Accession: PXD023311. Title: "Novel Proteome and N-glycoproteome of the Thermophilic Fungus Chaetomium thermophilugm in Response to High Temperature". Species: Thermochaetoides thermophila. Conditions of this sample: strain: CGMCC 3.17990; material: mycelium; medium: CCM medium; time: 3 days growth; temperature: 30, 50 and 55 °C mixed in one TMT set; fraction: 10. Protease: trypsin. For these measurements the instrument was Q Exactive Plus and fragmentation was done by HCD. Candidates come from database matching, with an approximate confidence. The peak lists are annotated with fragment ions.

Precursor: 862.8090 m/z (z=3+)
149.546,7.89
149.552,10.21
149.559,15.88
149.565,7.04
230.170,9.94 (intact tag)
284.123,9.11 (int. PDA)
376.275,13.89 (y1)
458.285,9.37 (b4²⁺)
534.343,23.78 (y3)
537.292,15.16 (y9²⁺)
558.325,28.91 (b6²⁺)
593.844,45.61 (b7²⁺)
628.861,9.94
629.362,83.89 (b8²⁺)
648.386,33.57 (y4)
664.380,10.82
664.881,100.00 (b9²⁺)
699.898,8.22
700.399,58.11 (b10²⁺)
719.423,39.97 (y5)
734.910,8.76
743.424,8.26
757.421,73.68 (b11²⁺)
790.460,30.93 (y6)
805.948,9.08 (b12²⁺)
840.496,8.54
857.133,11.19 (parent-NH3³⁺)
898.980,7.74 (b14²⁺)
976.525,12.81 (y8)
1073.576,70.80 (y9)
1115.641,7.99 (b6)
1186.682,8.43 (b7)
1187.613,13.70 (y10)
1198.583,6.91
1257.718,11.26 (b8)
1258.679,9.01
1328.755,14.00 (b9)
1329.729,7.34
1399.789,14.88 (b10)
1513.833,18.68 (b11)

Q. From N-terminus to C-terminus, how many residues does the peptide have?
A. 20 residues.

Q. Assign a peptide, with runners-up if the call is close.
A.
- (tmt)-AK(tmt)QEAEAAAANPDAAANGTK(tmt): confident, 99%